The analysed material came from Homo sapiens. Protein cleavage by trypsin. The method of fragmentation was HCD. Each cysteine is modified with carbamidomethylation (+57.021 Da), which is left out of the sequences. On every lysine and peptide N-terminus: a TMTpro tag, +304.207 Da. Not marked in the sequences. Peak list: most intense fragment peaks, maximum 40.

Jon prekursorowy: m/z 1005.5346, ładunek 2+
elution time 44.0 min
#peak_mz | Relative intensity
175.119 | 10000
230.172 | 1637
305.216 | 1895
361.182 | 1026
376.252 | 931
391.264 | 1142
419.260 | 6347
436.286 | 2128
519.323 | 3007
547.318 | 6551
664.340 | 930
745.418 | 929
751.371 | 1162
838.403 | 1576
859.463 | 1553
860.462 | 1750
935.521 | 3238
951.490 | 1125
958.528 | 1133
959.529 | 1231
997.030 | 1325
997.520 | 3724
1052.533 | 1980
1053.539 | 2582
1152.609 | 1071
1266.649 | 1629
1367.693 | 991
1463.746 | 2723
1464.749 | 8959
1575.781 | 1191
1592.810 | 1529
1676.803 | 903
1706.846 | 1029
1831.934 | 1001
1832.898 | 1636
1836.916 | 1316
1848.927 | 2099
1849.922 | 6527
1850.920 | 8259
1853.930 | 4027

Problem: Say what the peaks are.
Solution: 175.119 y1; 361.182 y3; 664.340 y6; 751.371 y7; 838.403 y8; 951.490 y9; 1052.533 y10; 1463.746 y14; 419.260 b1; 547.318 b2; 745.418 b4; 859.463 b5; 958.528 b6; 391.264 a1; 519.323 a2; 997.030 p-NH3^2; 305.216 whole tag; 959.529 b6 iso1; 1053.539 y10 iso1

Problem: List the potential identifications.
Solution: {"NQPTNVTLSSGFVADR": "high"}

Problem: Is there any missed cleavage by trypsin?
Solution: No missed sites.

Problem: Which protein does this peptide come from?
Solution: Ribonucleases P/MRP protein subunit POP1 (POP1, Q99575), residues 15 to 30.

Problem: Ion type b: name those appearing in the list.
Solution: b1, b2, b4, b5 and b6.